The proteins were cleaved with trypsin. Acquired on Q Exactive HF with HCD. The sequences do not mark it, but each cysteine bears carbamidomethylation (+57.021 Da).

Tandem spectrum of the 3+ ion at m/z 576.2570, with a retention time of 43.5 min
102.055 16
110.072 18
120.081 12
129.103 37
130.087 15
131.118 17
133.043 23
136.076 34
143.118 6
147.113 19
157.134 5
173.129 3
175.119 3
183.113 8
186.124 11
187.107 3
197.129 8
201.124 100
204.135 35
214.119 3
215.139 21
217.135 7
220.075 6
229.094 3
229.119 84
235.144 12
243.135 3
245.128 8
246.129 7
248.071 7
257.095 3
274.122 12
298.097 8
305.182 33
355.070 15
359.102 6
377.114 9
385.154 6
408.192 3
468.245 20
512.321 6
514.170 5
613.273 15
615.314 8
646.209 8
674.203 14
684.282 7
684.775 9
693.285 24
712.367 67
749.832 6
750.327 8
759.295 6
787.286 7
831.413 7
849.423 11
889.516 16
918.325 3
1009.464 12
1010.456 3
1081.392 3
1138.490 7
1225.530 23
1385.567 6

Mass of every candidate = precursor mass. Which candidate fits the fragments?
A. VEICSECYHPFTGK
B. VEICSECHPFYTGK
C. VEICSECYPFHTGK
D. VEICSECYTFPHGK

Choice B, VEICSECHPFYTGK. b and y ions matched: 12 for A, 15 for B, 12 for C and 11 for D.

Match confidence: 0.99
Marked peaks:
mz,ion
201.124,a_2+
229.119,b_2+
712.367,y_6+
129.103,y_1-H2O+
204.135,y_2+
136.076,Imm-Y
305.182,y_3+
693.285,y_11++
133.043,Imm-C(cam)
1225.530,y_10+
215.139,int(EI-CO)
468.245,y_4+
147.113,y_1+
110.072,Imm-H
102.055,Imm-E
613.273,y_10++
130.087,y_1-NH3+
1009.464,y_8+
274.122,int(IC)
120.081,Imm-F
186.124,y_2-H2O+
849.423,y_7+
684.775,y_11-NH3++
377.114,int(CSE)
750.327,y_12++ isotope
615.314,y_5+
245.128,int(PF)
298.097,int(CH)
246.129,int(IC-CO)
1138.490,y_9+
217.135,int(PF-CO)
684.282,y_11-H2O++
831.413,y_7-H2O+
248.071,int(CS)
749.832,y_12++
359.102,int(CSE-H2O)
1385.567,y_11+
220.075,int(CS-CO)
514.170,int(SECH)
408.192,int(PFY)
187.107,y_2-NH3+
243.135,int(EI)